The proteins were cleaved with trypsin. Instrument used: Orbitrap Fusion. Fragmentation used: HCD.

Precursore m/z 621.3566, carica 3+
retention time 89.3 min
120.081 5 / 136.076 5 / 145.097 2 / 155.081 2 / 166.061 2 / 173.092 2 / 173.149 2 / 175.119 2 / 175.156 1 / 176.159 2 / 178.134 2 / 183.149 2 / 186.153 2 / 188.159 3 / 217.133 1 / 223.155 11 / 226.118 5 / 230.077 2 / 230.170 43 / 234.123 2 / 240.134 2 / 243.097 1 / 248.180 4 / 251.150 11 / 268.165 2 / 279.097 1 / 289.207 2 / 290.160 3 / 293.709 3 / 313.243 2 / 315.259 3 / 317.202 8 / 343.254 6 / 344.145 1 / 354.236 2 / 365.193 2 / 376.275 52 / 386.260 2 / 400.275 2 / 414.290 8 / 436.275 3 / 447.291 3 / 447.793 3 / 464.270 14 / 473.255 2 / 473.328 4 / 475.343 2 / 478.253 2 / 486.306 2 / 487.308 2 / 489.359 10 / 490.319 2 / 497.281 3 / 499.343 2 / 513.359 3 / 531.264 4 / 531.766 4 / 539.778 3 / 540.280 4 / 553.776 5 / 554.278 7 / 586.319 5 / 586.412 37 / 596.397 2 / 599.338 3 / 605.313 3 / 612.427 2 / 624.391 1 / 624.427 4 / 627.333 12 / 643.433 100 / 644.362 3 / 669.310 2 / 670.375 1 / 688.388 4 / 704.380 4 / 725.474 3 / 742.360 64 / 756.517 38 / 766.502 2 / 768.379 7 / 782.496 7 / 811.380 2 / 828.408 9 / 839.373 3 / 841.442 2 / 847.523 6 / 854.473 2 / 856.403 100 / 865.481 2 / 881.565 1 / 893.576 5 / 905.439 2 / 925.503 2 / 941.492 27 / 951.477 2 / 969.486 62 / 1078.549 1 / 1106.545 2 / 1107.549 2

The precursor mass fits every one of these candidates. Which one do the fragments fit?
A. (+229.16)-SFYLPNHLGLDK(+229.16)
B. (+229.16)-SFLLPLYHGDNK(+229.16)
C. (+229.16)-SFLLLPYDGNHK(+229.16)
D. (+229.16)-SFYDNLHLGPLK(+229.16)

Option D. The matched b and y ions number 4 for A, 4 for B, 3 for C and 16 for D.

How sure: 99%
Identified fragments: 376.275 y1, 489.359 y2, 586.412 y3, 293.709 y3^2, 643.433 y4, 756.517 y5, 893.576 y6, 447.291 y6^2, 317.202 b1, 464.270 b2, 627.333 b3, 742.360 b4, 856.403 b5, 969.486 b6, 1106.545 b7, 553.776 b7^2, 839.373 b5-NH3, 951.477 b6-H2O, 289.207 a1, 436.275 a2, 599.338 a3, 828.408 a5, 941.492 a6, 1078.549 a7, 155.081 int. GP, 223.155 int. LH-CO, 230.077 int. DN, 251.150 int. LH, 268.165 int. LGP, 279.097 int. YD, 365.193 int. NLH, 120.081 F immonium, 136.076 Y immonium, 230.170 tag ion, 447.793 y6^2 isotope, 554.278 b7^2 isotope, 1107.549 b7 isotope